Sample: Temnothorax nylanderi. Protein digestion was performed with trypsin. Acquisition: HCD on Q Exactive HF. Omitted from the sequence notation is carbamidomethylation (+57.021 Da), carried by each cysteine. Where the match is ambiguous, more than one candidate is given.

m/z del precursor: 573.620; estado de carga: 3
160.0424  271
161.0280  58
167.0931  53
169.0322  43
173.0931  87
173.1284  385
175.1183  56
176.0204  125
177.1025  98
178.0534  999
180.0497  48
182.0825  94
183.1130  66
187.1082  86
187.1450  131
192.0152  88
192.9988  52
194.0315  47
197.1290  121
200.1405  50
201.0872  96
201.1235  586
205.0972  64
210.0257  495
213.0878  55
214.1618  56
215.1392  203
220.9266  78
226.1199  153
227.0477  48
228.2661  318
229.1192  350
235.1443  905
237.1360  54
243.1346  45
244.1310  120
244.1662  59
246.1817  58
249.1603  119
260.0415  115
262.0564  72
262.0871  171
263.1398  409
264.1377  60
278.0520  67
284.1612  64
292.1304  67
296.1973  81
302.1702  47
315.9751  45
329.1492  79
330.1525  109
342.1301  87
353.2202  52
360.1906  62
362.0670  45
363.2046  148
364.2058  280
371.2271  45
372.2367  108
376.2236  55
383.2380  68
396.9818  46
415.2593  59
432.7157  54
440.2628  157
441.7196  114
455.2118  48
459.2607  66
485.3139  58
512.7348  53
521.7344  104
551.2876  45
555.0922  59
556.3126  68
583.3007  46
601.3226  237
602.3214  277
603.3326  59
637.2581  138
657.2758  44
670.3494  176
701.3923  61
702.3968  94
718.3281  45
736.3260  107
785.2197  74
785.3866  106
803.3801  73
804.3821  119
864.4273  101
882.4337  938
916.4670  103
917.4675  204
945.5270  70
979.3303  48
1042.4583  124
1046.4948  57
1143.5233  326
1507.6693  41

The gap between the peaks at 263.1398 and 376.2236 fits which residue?
The observed gap, 113.0838, agrees with the residue mass of leucine or isoleucine (L/I), 113.0841.

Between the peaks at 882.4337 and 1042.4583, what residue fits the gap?
Gap: 160.0246 | Match: cysteine (C) with carbamidomethylation | Residue mass: 160.0306

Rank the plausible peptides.
VYITVTCPDTEGHVK (99%)

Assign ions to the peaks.
y2 at 246.1817 | y3 at 383.2380 | y4 at 440.2628 | y6 at 670.3494 | y7 at 785.3866 | y8 at 882.4337 | y8++ at 441.7196 | y9 at 1042.4583 | y9++ at 521.7344 | y10 at 1143.5233 | b2 at 263.1398 | b3 at 376.2236 | y5-H2O at 551.2876 | y8-H2O at 864.4273 | y8-H2O++ at 432.7157 | y9-H2O++ at 512.7348 | b4-H2O at 459.2607 | b8-H2O at 916.4670 | a2 at 235.1443 | TVT-H2O internal at 284.1612 | TVT internal at 302.1702 | PDTEGH internal at 637.2581

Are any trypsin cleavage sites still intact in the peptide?
None were missed.

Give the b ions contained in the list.
b2 and b3.

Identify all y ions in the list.
y2, y3, y4, y6, y7, y8, y9 and y10.